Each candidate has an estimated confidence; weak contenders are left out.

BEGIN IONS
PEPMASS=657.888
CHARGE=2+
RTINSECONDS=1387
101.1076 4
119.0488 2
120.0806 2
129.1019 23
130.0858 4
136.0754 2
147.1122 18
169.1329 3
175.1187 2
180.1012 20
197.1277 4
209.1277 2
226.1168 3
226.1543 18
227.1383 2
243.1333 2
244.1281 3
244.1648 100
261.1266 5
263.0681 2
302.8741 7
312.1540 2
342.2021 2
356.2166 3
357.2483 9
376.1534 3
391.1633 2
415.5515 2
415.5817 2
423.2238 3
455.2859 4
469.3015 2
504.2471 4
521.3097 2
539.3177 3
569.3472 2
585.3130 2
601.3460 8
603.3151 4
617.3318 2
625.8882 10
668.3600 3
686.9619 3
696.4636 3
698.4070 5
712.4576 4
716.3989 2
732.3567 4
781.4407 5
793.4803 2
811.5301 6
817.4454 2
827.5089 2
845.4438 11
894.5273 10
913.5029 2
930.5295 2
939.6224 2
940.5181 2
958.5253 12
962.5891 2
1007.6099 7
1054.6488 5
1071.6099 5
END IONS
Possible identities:
- LM[Oxidation]DKVELLLPK (confidence 99%)
Modifications: oxidation on M2; Formula: C60H107N13O17S; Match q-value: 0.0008; Protein: Mitochondrial pyruvate carrier 2 (Mpc2, Q9D023); Order taken from the database: none
Ions assigned:
101.1076 → immonium K
129.1019 → y1-H2O
130.0858 → y1-NH3
147.1122 → y1
197.1277 → b2-CH4SO
226.1543 → y2-H2O
227.1383 → y2-NH3
243.1333 → internal-EL
244.1281 → internal-DK
244.1648 → y2
261.1266 → b2
263.0681 → internal-M[Oxidation]D
312.1540 → b3-CH4SO
342.2021 → internal-VEL
356.2166 → internal-ELL
357.2483 → y3
376.1534 → b3
391.1633 → internal-M[Oxidation]DK
423.2238 → b7++
455.2859 → internal-VELL
469.3015 → internal-ELLL
504.2471 → b4
539.3177 → b5-CH4SO
569.3472 → y10-CH4SO++
601.3460 → y10++
603.3151 → b5
625.8882 → parent-CH4SO++
668.3600 → b6-CH4SO
712.4576 → y6
732.3567 → b6
781.4407 → b7-CH4SO
811.5301 → y7
817.4454 → a7
845.4438 → b7
894.5273 → b8-CH4SO
930.5295 → a8
939.6224 → y8
940.5181 → b8-H2O
958.5253 → b8
1007.6099 → b9-CH4SO
1054.6488 → y9
1071.6099 → b9

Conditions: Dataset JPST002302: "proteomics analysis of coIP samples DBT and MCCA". Material from Mus musculus was analysed. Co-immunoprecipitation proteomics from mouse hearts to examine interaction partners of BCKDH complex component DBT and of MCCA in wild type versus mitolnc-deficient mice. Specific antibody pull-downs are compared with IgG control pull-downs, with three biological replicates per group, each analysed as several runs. Sample conditions: treatment: anti-MCCA antibody pull-down. The peptides come from proteins digested with trypsin. Instrument = Q Exactive; fragmentation = HCD.